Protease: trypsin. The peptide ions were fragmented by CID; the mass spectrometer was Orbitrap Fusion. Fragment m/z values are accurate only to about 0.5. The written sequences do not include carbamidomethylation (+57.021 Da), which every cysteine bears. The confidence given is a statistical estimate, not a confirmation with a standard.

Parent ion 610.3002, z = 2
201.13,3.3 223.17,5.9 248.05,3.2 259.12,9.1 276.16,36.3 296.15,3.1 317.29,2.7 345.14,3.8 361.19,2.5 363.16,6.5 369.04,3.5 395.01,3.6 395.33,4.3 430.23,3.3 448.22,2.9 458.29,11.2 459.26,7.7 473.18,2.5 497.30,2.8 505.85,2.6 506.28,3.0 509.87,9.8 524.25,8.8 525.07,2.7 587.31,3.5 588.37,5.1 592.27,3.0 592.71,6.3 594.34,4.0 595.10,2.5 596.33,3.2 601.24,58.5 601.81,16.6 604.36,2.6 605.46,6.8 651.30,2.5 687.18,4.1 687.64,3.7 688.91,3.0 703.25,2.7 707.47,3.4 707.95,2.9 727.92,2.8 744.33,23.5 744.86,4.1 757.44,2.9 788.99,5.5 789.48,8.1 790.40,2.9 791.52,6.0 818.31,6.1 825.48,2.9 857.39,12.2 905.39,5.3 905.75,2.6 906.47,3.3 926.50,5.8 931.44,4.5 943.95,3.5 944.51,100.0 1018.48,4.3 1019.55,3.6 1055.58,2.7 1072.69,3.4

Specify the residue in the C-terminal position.
Lysine [K].

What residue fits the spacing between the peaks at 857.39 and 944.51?
For a gap of 87.12, the match is serine (S), with residue mass 87.03.

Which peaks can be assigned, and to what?
944.51 -> y8, 601.24 -> precursor-H2O²⁺, 276.16 -> b2, 744.33 -> y6, 857.39 -> y7, 458.29 -> b4-H2O, 259.12 -> b2-NH3, 524.25 -> y4, 363.16 -> b3, 926.50 -> y8-H2O, 395.33 -> y3, 345.14 -> b3-H2O, 506.28 -> y4-H2O, 825.48 -> b7, 448.22 -> a4, 525.07 -> y4 isotope

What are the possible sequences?
FQSLGYEFTK (99%)

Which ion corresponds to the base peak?
What appears at m/z 944.51 is y8, namely the last 8 residues (SLGYEFTK), charge 1+.

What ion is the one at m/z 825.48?
The ion b7 gives the peak at m/z 825.48; it corresponds to the first 7 residues (FQSLGYE), charge 1+.

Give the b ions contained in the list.
b2, b3 and b7.

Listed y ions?
y3, y4, y6, y7 and y8.